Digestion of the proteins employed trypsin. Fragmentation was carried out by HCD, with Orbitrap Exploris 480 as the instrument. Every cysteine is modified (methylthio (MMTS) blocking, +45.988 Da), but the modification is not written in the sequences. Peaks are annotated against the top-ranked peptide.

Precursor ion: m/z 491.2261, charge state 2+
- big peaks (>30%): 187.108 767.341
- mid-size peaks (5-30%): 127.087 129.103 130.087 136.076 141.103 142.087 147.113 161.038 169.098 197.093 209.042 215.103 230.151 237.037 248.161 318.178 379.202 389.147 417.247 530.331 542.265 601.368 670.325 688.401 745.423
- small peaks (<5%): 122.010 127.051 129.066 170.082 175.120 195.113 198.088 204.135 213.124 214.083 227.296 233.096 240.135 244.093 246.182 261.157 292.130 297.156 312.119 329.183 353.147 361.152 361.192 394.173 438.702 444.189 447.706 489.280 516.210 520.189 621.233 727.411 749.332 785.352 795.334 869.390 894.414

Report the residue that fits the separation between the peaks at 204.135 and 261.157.
For a gap of 57.022, the match is glycine (G), with residue mass 57.021.

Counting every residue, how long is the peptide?
Residues: 11.

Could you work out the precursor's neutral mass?
980.438 Da, the result of (m/z minus 1.00728) times 2.

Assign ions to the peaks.
* 129.103 = y1-18
* 130.087 = y1-17
* 147.113 = y1
* 187.108 = y2-17
* 204.135 = y2
* 209.042 = a2
* 237.037 = b2
* 261.157 = y3
* 318.178 = y4
* 329.183 = int GSAI
* 417.247 = y5
* 530.331 = y6
* 601.368 = y7
* 688.401 = y8
* 727.411 = y9-18
* 745.423 = y9
* 894.414 = y10

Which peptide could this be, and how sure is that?
SCGSAIVGGGK 0.99

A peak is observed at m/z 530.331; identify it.
Peak m/z 530.331 -> y6: the last 6 residues (IVGGGK), charge 1+.